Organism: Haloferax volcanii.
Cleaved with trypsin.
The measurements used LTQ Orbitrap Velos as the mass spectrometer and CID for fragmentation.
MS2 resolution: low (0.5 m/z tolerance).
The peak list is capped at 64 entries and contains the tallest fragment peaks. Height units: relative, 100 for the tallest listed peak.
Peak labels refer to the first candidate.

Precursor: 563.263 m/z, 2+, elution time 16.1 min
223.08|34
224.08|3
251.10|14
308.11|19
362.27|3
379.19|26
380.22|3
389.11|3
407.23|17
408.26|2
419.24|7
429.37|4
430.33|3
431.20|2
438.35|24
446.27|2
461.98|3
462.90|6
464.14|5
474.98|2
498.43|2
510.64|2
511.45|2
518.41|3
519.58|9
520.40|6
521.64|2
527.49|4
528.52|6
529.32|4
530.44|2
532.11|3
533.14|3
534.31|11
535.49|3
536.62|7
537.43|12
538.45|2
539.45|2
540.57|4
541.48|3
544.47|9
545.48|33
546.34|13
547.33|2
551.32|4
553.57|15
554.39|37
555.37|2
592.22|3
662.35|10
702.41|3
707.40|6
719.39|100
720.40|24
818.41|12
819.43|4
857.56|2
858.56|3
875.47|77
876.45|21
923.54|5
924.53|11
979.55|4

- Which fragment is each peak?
  m/z 362.27: y3 +SQK
m/z 419.24: y4 +G
m/z 534.31: y5 +D
m/z 662.35: y6 +Q
m/z 719.39: y7 +G
m/z 818.41: y8 +V
m/z 875.47: y9 +G
m/z 438.35: y9²⁺
m/z 251.10: b2 +SY
m/z 308.11: b3 +G
m/z 407.23: b4 +V
m/z 592.22: b6 +GQ
m/z 707.40: b7 +D
m/z 979.55: b10 +GSQ
m/z 702.41: y7-NH3
m/z 446.27: b5-H2O
m/z 223.08: a2
m/z 379.19: a4
m/z 554.39: prec-H2O²⁺
m/z 408.26: b4 isotope
m/z 535.49: y5 isotope
m/z 720.40: y7 isotope
m/z 819.43: y8 isotope
m/z 876.45: y9 isotope

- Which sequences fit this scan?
  SYGVGQDGSQK
Est. probability: 0.99
Next best: n/a

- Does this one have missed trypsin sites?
  No site was missed.

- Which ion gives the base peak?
  For m/z 719.39, the assignment is y7: the last 7 residues (GQDGSQK), charge 1+.